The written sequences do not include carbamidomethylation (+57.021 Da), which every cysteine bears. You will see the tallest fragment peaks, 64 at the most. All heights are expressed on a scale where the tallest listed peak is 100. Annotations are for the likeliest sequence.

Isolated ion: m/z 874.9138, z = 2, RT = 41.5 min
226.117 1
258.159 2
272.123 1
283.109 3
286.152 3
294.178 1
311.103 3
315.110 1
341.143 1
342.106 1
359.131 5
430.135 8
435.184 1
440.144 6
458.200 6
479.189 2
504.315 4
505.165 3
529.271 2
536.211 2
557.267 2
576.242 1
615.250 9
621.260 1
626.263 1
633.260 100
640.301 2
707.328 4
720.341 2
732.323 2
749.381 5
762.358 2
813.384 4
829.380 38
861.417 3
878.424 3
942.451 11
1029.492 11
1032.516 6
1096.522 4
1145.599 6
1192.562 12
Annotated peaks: 479.189 = y4, 536.211 = y5 +G, 633.260 = y6 +P, 732.323 = y7 +V, 829.380 = y8 +P, 942.451 = y9 +L, 1029.492 = y10 +S, 1192.562 = y11 +Y, 286.152 = b2 +VW, 458.200 = b4 +GD, 557.267 = b5 +V, 615.250 = y6-H2O, 258.159 = a2, 529.271 = a5, 272.123 = internal GDV, 294.178 = internal PVP, 315.110 = internal PGC, 359.131 = internal WGD, 430.135 = internal PGCD, 435.184 = internal GDVY
First choice: VWGDVYSLPVPGCDGK
P(correct): 99%
Next best: nothing close
PTMs: only the fixed ones | Elemental formula: C79H117N19O24S | Intensity explained: 76% | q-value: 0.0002 | Order not fixed by the main ion series: V1-W2, G3-D4, C13-K16

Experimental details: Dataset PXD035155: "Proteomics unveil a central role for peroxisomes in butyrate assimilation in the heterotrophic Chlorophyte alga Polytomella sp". In terms of species, the sample is from Polytomella sp. SAG 198.80. The sample: strain: SAG 198.80; material: cells; medium: HAP medium with acetate (1 gC/L); time: exponential growth phase. Digest: trypsin. Analysis was carried out on Q Exactive HF.